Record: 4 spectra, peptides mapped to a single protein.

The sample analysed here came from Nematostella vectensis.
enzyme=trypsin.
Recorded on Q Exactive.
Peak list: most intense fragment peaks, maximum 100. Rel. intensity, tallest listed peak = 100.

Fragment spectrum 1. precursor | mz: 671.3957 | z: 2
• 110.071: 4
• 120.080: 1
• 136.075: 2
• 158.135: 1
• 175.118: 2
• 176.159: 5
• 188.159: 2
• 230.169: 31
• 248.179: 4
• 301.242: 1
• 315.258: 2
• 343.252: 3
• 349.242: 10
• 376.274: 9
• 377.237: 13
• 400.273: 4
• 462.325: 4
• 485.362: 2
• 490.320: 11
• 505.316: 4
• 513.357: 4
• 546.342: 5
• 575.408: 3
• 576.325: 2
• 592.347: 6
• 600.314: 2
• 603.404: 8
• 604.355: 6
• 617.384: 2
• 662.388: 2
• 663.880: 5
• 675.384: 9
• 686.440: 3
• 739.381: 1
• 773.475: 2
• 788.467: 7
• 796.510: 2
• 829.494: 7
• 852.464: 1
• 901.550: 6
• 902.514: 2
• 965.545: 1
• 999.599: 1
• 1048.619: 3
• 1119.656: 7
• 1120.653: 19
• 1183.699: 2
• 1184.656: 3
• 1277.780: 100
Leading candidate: [TMT6plex]-FLLM[Oxidation]SEK[TMT6plex]
Confidence: 99%
Other contenders: none found
Assignments: y1 376.274, y2 505.316, y3 592.347, y4 739.381, y5 852.464, y6 965.545, b1 377.237, b2 490.320, b3 603.404, y4-64 675.384, y5-64 788.467, y6-64 901.550, b4-64 686.440, b5-64 773.475, b6-64 902.514, a1 349.242, a2 462.325, a3 575.408, prec-18^2 662.388, immonium F 120.080, tag ion 230.169

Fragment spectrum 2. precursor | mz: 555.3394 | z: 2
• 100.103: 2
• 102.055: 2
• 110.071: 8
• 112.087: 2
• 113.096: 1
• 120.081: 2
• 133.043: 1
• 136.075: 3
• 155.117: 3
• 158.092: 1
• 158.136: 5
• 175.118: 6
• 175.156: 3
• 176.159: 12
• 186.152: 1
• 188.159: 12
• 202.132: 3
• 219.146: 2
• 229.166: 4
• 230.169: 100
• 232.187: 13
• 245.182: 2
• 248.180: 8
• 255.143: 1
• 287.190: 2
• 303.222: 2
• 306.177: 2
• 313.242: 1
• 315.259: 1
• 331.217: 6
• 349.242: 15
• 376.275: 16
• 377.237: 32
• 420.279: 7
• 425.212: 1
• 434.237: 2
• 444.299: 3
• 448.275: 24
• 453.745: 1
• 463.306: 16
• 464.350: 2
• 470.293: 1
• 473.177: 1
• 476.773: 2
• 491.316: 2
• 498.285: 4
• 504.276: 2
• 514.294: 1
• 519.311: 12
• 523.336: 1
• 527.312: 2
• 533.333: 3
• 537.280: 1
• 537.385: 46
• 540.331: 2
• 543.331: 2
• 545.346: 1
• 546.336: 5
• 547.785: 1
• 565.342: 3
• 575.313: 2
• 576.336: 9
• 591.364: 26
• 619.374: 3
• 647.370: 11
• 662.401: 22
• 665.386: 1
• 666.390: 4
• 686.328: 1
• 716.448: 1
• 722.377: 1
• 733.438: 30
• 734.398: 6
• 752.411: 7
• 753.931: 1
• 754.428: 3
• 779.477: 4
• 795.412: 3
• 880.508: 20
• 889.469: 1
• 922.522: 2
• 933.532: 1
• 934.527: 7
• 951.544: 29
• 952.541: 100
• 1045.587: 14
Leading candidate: [TMT6plex]-FAAGASK[TMT6plex]
Confidence: 99%
Other contenders: none found
Assignments: y1 376.275, y2 463.306, y4 591.364, y5 662.401, y6 733.438, b1 377.237, b2 448.275, b3 519.311, b4 576.336, b5 647.370, b6 734.398, a1 349.242, a2 420.279, a3 491.316, a5 619.374, prec-18^2 546.336, immonium F 120.081, tag ion 230.169

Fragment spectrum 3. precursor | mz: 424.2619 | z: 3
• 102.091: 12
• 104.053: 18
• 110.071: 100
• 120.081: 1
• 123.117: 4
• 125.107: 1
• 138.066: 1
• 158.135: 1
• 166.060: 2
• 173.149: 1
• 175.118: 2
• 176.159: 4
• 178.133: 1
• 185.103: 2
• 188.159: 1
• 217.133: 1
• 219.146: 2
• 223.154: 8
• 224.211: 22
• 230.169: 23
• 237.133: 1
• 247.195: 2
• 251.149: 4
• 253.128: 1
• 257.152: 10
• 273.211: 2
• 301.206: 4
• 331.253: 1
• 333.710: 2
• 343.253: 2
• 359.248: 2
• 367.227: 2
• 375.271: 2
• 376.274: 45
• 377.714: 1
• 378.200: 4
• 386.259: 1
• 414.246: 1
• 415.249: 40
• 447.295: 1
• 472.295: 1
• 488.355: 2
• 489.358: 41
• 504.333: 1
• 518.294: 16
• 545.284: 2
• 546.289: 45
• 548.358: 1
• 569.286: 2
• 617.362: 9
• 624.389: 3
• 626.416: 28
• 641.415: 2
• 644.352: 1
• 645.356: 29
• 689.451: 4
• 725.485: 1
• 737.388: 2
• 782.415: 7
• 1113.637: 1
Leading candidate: [TMT6plex]-ANMVHIK[TMT6plex]
Confidence: 99%
Other contenders: none found
Assignments: y1 376.274, y2 489.358, y3 626.416, y4 725.485, b1 301.206, b2 415.249, b3 546.289, b4 645.356, b5 782.415, y1-17 359.248, a1 273.211, a3 518.294, a4 617.362, internal HI-28 223.154, internal VH 237.133, internal HI 251.149, immonium M 104.053, immonium H 110.071, tag ion 230.169

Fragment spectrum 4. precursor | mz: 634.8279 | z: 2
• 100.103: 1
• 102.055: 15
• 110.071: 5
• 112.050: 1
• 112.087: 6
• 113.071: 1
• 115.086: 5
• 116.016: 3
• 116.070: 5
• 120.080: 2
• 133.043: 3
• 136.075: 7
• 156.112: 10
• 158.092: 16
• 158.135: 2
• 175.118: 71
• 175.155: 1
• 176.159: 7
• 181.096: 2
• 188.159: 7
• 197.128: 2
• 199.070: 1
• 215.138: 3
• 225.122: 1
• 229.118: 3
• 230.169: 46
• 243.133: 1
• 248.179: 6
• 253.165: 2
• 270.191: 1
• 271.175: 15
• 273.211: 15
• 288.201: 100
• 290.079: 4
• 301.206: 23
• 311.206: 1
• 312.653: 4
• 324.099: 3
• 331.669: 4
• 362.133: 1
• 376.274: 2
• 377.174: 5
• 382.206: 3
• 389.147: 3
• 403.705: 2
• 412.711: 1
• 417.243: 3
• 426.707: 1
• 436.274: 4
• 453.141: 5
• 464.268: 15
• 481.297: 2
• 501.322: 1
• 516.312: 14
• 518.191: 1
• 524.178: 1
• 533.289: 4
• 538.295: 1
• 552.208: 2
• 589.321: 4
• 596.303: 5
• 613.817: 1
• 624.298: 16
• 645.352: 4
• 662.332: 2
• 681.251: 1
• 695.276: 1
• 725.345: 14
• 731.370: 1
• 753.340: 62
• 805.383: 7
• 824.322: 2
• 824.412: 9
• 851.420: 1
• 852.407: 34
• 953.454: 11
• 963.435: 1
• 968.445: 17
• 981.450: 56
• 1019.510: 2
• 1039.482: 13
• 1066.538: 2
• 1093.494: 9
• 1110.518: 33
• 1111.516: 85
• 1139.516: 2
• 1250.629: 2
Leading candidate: [TMT6plex]-AYC[Carbamidomethyl]EVEIR
Confidence: 99%
Other contenders: none found
Assignments: y1 175.118, y2 288.201, y3 417.243, y4 516.312, y5 645.352, y6 805.383, y7 968.445, b1 301.206, b2 464.268, b3 624.298, b4 753.340, b5 852.407, b6 981.450, y1-17 158.092, y2-18 270.191, y2-17 271.175, b6-18 963.435, a1 273.211, a2 436.274, a3 596.303, a4 725.345, a5 824.412, a6 953.454, internal EI-28 215.138, internal EI-18 225.122, internal EV 229.118, internal EI 243.133, internal C[Carbamidomethyl]E 290.079, internal YC[Carbamidomethyl] 324.099, internal C[Carbamidomethyl]EV 389.147, internal YC[Carbamidomethyl]E 453.141, internal C[Carbamidomethyl]EVE 518.191, internal YC[Carbamidomethyl]EV 552.208, immonium E 102.055, immonium R-17 112.087, immonium C(cam) 133.043, immonium Y 136.075, tag ion 230.169

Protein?
Calx-beta domain-containing protein (NEMVEDRAFT_v1g107201, A7S789).

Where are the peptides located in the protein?
FAAGASK (392-398), AYCEVEIR (399-406), ANMVHIK (729-735), FLLMSEK (1052-1058).

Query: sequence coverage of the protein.
2% of the protein: 29 of 1269 residues.